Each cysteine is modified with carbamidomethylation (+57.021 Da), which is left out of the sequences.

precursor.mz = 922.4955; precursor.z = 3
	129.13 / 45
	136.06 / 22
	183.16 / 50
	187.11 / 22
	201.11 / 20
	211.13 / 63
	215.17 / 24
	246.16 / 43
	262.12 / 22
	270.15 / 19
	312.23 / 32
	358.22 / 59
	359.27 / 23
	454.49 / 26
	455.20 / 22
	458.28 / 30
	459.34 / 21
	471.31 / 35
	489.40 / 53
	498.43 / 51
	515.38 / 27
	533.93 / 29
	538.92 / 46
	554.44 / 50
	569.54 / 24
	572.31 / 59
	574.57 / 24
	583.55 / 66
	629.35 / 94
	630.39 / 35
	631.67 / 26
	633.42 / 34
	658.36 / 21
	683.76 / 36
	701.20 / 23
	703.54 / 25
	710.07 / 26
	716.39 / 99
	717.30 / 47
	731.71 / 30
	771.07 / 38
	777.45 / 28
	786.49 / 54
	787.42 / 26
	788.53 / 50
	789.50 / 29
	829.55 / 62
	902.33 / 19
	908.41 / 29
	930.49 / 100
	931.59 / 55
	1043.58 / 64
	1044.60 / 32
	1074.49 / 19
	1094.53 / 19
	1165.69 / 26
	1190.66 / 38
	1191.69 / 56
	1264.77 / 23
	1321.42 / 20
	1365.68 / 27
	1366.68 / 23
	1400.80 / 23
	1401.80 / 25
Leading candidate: DGKDEIIHSVAVTPLFLTLSGGGPDVK (0.99)
Monoisotopic mass: 2764.4647 Da
Error: -0.0 ppm
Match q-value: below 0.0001
Protein match: Catalase (MSMEI_6052, I7FUD1)
Location: 106-132
Species: Mycolicibacterium smegmatis
Observed mass: 2764.465 Da
Order not fixed by the main ion series: D1-I6, I7-H8, P24-D25, V26-K27
Assigned peaks: 246.16 -> y2, 458.28 -> y4, 515.38 -> y5, 572.31 -> y6, 629.35 -> y7, 716.39 -> y8, 829.55 -> y9, 930.49 -> y10, 1043.58 -> y11, 1190.66 -> y12, 1400.80 -> y14, 701.20 -> y14²⁺, 703.54 -> y21³⁺, 658.36 -> b6, 908.41 -> b8, 455.20 -> b8²⁺, 498.43 -> b9²⁺, 1094.53 -> b10, 1165.69 -> b11, 583.55 -> b11²⁺, 1264.77 -> b12, 1365.68 -> b13, 683.76 -> b13²⁺, 731.71 -> b14²⁺, 788.53 -> b15²⁺, 129.13 -> y1-H2O, 630.39 -> y7 13C, 717.30 -> y8 13C, 931.59 -> y10 13C, 1044.60 -> y11 13C, 1366.68 -> b13 13C, 1401.80 -> y14 13C

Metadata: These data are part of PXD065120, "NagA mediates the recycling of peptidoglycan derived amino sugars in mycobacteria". The sample was sourced from Mycolicibacterium smegmatis. Sample conditions: material: whole cells; medium: Middlebrook 7H9; time: mid-exponential phase (OD600 0.8); genotype: wild type. Protein digestion was performed with trypsin. MS/MS acquired on Orbitrap Fusion. Fragments were measured at unit resolution, so match them within 0.5 m/z.